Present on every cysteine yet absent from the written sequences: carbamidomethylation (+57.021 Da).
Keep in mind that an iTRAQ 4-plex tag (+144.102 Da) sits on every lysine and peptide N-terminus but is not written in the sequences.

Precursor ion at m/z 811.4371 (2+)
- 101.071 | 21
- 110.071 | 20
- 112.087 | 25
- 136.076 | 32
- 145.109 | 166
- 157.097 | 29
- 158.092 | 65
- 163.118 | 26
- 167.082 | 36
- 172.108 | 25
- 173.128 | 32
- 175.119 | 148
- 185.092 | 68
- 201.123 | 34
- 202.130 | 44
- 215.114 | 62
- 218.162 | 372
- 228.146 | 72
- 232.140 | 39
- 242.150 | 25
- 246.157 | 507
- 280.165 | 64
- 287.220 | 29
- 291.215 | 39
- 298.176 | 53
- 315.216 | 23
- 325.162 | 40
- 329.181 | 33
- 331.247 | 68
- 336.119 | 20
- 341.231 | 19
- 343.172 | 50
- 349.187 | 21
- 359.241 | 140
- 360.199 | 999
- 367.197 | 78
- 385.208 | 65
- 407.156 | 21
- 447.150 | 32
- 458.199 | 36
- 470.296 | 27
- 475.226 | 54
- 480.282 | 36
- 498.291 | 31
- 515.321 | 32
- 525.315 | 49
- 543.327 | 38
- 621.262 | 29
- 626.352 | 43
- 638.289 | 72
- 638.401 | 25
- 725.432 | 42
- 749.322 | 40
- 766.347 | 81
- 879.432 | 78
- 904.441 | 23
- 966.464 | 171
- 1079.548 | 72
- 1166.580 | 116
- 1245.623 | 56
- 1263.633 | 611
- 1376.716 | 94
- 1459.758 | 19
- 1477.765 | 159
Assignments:
| m/z | ion |
|---|---|
| 175.119 | y1 |
| 232.140 | y2 |
| 360.199 | y4 |
| 475.226 | y5 |
| 638.289 | y6 |
| 766.347 | y7 |
| 879.432 | y8 |
| 966.464 | y9 |
| 1079.548 | y10 |
| 1166.580 | y11 |
| 1263.633 | y12 |
| 1376.716 | y13 |
| 246.157 | b1 |
| 359.241 | b2 |
| 543.327 | b4 |
| 158.092 | y1-NH3 |
| 215.114 | y2-NH3 |
| 343.172 | y4-NH3 |
| 458.199 | y5-NH3 |
| 621.262 | y6-NH3 |
| 749.322 | y7-NH3 |
| 1245.623 | y12-H2O |
| 341.231 | b2-H2O |
| 525.315 | b4-H2O |
| 638.401 | b5-H2O |
| 725.432 | b6-H2O |
| 218.162 | a1 |
| 331.247 | a2 |
| 157.097 | internal PS-CO |
| 167.082 | internal PS-H2O |
| 173.128 | internal SL-CO |
| 185.092 | internal PS |
| 201.123 | internal SL |
| 242.150 | internal LQ |
| 280.165 | internal LPS-H2O |
| 298.176 | internal LPS |
| 329.181 | internal SLQ |
| 336.119 | internal YDG |
| 385.208 | internal PSLS |
| 407.156 | internal QYD |
| 498.291 | internal PSLSL |
| 626.352 | internal PSLSLQ |
| 101.071 | imm(Q) |
| 112.087 | imm(R-NH3) |
| 136.076 | imm(Y) |
| 145.109 | intact tag |
Top hit: TLPSLSLQYDGAGR, probability 0.99
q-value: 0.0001; Protein match: Alpha-N-acetylgalactosaminide alpha-2,6-sialyltransferase 2 (St6galnac2, C0J8I2); Residues: 268-281; Protein's organism: Mus musculus

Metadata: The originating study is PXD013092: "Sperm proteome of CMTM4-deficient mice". The sample comes from Mus musculus. Sample details: material: sperm; itraq mix: Cmtm4 knockout and wild type. The protein sample was treated with trypsin for digestion. Data acquired on Q Exactive.